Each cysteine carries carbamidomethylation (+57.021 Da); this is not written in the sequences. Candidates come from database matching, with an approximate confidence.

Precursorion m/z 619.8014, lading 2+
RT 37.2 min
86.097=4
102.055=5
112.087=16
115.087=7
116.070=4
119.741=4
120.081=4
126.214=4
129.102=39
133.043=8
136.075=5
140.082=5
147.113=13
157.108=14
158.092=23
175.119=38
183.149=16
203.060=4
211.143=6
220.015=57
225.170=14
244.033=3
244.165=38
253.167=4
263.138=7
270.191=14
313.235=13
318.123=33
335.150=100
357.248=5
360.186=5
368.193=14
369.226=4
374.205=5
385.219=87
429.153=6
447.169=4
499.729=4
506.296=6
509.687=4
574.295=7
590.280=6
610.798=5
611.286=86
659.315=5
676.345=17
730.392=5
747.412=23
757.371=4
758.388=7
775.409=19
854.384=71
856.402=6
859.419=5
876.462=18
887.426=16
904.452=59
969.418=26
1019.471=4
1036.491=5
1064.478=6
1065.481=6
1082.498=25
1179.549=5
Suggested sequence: RLDYQVECR, high
PTMs: only the fixed ones | Formula: C51H83N17O17S | Theoretical neutral mass: 1237.5874 Da | Backbone bonds with an ion: 7 of 8 | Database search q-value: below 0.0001 | Source protein: ATP synthase subunit b, mitochondrial (ATPsynB, Q94516) | Location: 186-194 | Measured neutral mass: 1237.588 Da | Residues the ladder does not order: Y4-Q5
Fragment assignments: y2 at 335.150 | b3 at 385.219 | parent-NH3(2+) at 611.286 | y6 at 854.384 | b7 at 904.452 | y1 at 175.119 | y2-NH3 at 318.123 | y7 at 969.418 | y8 at 1082.498 | y1-NH3 at 158.092 | a6 at 747.412 | b6 at 775.409 | a7 at 876.462 | b5 at 676.345 | Imm-R-NH3 at 112.087 | b7-NH3 at 887.426 | b3-NH3 at 368.193 | y1-H2O at 157.108 | b2 at 270.191 | Imm-C(cam) at 133.043 | b6-NH3 at 758.388 | y8-NH3 at 1065.481 | b8 at 1064.478 | Imm-Y at 136.075 | b5-NH3 at 659.315 | parent-H2O(2+) at 610.798 | a8 at 1036.491 | Imm-E at 102.055 | b2-NH3 at 253.167 | y3-NH3 at 447.169 | Imm-L/I at 86.097

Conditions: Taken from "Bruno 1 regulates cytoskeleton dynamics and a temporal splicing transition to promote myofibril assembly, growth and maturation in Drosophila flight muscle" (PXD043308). Species sampled: Drosophila melanogaster. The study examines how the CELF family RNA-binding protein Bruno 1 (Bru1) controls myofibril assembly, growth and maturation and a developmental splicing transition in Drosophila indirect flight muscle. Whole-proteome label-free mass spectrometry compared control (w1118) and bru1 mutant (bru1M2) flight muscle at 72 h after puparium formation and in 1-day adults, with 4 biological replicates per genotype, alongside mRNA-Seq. The sample: material: flight muscle. Proteins were digested with trypsin. Instrument: Q Exactive HF; fragmentation: HCD.